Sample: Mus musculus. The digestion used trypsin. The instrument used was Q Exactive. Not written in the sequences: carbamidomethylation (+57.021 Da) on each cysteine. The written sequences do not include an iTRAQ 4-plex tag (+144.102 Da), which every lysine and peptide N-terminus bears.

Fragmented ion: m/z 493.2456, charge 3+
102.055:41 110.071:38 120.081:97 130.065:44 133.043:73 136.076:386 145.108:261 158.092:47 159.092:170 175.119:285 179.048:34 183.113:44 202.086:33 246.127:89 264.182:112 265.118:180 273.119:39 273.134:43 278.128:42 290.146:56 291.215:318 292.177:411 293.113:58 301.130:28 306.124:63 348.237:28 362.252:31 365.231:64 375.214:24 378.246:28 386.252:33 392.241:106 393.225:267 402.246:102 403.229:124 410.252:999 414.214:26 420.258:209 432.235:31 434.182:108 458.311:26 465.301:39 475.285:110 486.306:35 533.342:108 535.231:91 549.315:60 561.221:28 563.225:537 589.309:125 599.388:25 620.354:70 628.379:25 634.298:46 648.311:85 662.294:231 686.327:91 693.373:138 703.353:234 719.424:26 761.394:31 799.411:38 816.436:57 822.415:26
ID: CQ(deam)EVINWLDR
Confidence in the match: 0.99
Modified residues: deamidation on Q2; Precursor error: -0.2 ppm; Bond coverage: 8 of 9; Measured neutral mass: 1476.715 Da
Fragment assignments:
102.055 41 imm(E)
110.071 38 unknown
120.081 97 unknown
130.065 44 unknown
133.043 73 imm(C(cam))
136.076 386 unknown
145.108 261 cleaved tag
158.092 47 y1-NH3
159.092 170 imm(W)
175.119 285 y1
179.048 34 unknown
183.113 44 unknown
202.086 33 unknown
246.127 89 unknown
264.182 112 unknown
265.118 180 unknown
273.119 39 y2-NH3
273.134 43 unknown
278.128 42 unknown
290.146 56 y2
291.215 318 unknown
292.177 411 unknown
293.113 58 unknown
301.130 28 unknown
306.124 63 unknown
348.237 28 unknown
362.252 31 unknown
365.231 64 unknown
375.214 24 unknown
378.246 28 unknown
386.252 33 unknown
392.241 106 unknown
393.225 267 unknown
402.246 102 unknown
403.229 124 y3
410.252 999 unknown
414.214 26 internal INW
420.258 209 unknown
432.235 31 unknown
434.182 108 b2
458.311 26 unknown
465.301 39 unknown
475.285 110 unknown
486.306 35 unknown
533.342 108 unknown
535.231 91 a3
549.315 60 unknown
561.221 28 unknown
563.225 537 b3
589.309 125 y4
599.388 25 unknown
620.354 70 unknown
628.379 25 unknown
634.298 46 a4
648.311 85 unknown
662.294 231 b4
686.327 91 y5-NH3
693.373 138 unknown
703.353 234 y5
719.424 26 unknown
761.394 31 unknown
799.411 38 y6-NH3
816.436 57 y6
822.415 26 unknown